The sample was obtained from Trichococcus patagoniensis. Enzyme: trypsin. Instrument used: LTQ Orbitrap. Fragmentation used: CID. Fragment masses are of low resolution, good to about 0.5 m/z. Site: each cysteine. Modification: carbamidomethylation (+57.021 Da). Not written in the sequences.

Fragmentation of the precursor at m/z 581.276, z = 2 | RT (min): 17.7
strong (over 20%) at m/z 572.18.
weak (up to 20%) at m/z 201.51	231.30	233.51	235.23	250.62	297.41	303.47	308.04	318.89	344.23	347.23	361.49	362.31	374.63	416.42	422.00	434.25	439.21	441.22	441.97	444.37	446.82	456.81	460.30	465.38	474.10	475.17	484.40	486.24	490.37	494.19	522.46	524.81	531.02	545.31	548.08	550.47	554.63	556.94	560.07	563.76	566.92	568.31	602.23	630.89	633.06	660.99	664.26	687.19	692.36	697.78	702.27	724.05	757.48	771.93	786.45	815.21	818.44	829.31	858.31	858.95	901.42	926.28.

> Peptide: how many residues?
Its length is 11 residues.

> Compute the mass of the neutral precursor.
It is 1160.537 Da, since (m/z − 1.00728) × 2 gives that value.

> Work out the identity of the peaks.
347.23  y_3
460.30  y_4
602.23  y_6
818.44  y_8
474.10  y_9^2+
344.23  b_3
560.07  b_5
702.27  b_7
815.21  b_8
572.18  p-H2O^2+

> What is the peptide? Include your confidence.
DVETDAALGDR
Confidence: confident